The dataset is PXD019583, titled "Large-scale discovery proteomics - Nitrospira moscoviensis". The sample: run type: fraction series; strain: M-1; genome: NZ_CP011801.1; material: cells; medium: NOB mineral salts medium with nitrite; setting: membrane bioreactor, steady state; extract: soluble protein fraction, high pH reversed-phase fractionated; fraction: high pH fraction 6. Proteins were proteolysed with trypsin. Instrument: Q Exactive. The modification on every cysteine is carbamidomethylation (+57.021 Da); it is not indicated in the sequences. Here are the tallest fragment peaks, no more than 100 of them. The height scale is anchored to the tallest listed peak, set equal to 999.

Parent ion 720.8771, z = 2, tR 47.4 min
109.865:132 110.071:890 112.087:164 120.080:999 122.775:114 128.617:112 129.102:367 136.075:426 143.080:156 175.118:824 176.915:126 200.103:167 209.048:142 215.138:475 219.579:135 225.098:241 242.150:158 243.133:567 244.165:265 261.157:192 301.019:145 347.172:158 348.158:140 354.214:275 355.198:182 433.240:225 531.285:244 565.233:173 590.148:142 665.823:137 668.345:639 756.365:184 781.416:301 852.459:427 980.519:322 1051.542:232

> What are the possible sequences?
ELFAQAIHATSPR - 0.99

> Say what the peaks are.
120.08 (immonium F), 110.07 (immonium H), 175.12 (y1), 668.35 (y6), 243.13 (b2), 215.14 (a2), 852.46 (y8), 980.52 (y9), 531.29 (y5), 261.16 (internal LF), 200.10 (internal AQ), 112.09 (immonium R-NH3), 347.17 (internal FAQ)

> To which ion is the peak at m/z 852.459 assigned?
The signal at m/z 852.459 is annotated y8: the last 8 residues (AIHATSPR), charge 1+.

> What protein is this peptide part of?
Sigma-54 dependent DNA-binding response regulator (NITMOv2_0987, A0A0K2G992), residues 169 to 181.

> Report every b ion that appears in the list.
b2.